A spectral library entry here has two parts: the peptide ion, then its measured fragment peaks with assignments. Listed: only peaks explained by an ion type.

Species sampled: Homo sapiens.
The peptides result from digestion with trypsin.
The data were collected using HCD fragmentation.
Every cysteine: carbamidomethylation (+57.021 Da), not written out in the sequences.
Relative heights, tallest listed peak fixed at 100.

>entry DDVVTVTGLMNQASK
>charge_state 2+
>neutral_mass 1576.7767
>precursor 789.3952
m/z | Abundance % | Ion
---: | ---: | ---:
1248.650 | 6 | y12+
1149.591 | 52 | y11+
1048.544 | 26 | y10+
949.475 | 80 | y9+
848.427 | 58 | y8+
792.404 | 5 | y7+ isotope
791.407 | 5 | y7+
678.324 | 22 | y6+
611.300 | 14 | b6-H2O+
547.280 | 14 | y5+
530.244 | 21 | b5+
512.234 | 51 | b5-H2O+
429.199 | 24 | b4+
330.129 | 100 | b3+
305.180 | 12 | y3+
302.134 | 22 | a3+
234.144 | 13 | y2+
231.060 | 21 | b2+
215.103 | 4 | internal-DV
201.122 | 17 | internal-VT
183.113 | 4 | internal-VT-H2O
173.128 | 5 | internal-VT-CO
147.113 | 12 | y1+
130.086 | 5 | y1-NH3+
129.102 | 11 | y1-H2O+
101.071 | 4 | Imm-Q
$$$$
Conf.: near certain, 99%